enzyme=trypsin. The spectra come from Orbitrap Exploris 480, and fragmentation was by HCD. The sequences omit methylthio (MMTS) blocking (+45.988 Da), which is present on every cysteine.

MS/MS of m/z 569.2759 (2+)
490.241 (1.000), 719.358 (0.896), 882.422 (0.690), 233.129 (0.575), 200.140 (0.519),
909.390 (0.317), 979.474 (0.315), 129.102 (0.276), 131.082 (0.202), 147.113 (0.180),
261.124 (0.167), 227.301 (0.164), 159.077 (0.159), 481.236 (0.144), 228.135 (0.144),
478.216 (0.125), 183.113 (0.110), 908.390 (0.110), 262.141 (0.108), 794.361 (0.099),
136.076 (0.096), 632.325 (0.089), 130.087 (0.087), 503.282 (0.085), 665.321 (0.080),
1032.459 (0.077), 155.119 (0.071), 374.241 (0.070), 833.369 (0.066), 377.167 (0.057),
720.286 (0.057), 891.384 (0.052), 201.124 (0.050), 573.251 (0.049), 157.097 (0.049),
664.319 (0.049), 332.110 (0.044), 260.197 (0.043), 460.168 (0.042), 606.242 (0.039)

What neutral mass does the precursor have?
1136.537 Da, where the mass equals 2 times (m/z − 1.00728).

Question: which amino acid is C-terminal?
That is lysine (K).

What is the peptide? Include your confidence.
ASPYSEENIK
Certainty: 99%

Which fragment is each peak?
129.102 y1-H2O; 130.087 y1-NH3; 131.082 a2; 136.076 Y immonium; 147.113 y1; 159.077 b2; 228.135 a3; 233.129 int(PY-CO); 260.197 y2; 261.124 int(PY); 374.241 y3; 460.168 int(SEEN); 481.236 y8-H2O++; 490.241 y8++; 503.282 y4; 606.242 int(PYSEE); 632.325 y5; 719.358 y6; 720.286 int(PYSEEN); 882.422 y7; 979.474 y8

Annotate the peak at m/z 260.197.
The identity of the m/z 260.197 peak is y2: the last 2 residues (IK), charge 1+.

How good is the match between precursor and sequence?
The error is +2.0 ppm, given a calculated m/z of 569.2748.

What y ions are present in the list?
y1, y2, y3, y4, y5, y6, y7 and y8.

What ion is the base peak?
You are looking at y8++ at m/z 490.241, which corresponds to the last 8 residues (PYSEENIK), charge 2+.